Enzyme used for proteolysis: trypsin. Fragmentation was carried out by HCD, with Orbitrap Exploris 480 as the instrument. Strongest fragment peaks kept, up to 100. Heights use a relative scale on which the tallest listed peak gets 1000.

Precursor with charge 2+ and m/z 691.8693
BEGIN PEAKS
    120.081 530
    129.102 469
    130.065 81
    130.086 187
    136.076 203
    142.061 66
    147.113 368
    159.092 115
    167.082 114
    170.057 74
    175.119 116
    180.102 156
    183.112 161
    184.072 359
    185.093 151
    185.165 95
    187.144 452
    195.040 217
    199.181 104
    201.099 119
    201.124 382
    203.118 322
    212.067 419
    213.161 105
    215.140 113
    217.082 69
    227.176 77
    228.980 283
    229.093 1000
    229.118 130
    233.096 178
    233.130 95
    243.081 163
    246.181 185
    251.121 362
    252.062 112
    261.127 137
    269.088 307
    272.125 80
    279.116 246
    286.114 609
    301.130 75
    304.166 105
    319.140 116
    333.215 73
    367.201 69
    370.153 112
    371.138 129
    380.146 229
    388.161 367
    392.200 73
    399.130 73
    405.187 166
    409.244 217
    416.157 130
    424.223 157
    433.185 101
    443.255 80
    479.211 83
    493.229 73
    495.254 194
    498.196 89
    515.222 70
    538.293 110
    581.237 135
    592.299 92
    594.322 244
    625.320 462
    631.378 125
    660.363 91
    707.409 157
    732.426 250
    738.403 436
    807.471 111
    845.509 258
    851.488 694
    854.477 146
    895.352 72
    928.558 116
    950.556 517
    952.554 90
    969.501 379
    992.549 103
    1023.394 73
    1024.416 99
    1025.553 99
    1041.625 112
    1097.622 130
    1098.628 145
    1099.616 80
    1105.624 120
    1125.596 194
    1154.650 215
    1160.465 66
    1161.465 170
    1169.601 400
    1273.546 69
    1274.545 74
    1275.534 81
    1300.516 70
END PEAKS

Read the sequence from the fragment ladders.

Precursor: m/z 691.8693; charge: 2+; neutral mass: 1381.724 Da.

y series read C-terminus first; origin at water plus a proton (19.018):
y1 147.113: +128.095 = K
y2 246.181: +99.068 = V
y3 409.244: +163.063 = Y
y4 538.293: +129.049 = E
y5 625.320: +87.027 = S
y6 738.403: +113.083 = L/I
y7 851.488: +113.085 = L/I
y8 950.556: +99.068 = V
y9 1097.622: +147.066 = F
y10 1154.650: +57.028 = G
From the final y ion to the full peptide (MH+): 228.08 = a mass that would fit M + P, or N + N

The b series goes from the N-terminus, and its starting value is a proton (1.007):
b2 229.093: +228.086 = a mass that would fit M + P, or N + N
b3 286.114: +57.021 = G
b4 433.185: +147.071 = F

The steps fix [228.086 Da]GFVLLSEYVK, where a mass stands for residues that they leave open. Each L may be isoleucine.

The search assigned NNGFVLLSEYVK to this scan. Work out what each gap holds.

- NN: calculated 228.086, observed 228.086
Peptide mass: 1381.724 Da (calculated).

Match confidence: 99%
Identified fragments:
m/z 120.081: immonium F
m/z 129.102: y1-H2O
m/z 130.086: y1-NH3
m/z 136.076: immonium Y
m/z 147.113: y1
m/z 201.099: a2
m/z 212.067: b2-NH3
m/z 229.093: b2
m/z 246.181: y2
m/z 269.088: b3-NH3
m/z 286.114: b3
m/z 304.166: internal GFV
m/z 319.140: internal NGF
m/z 380.146: internal SEY
m/z 405.187: a4
m/z 409.244: y3
m/z 416.157: b4-NH3
m/z 433.185: b4
m/z 479.211: internal SEYV
m/z 493.229: internal LSEY
m/z 515.222: b5-NH3
m/z 538.293: y4
m/z 625.320: y5
m/z 738.403: y6
m/z 851.488: y7
m/z 950.556: y8
m/z 1097.622: y9
m/z 1098.628: y9 iso1
m/z 1154.650: y10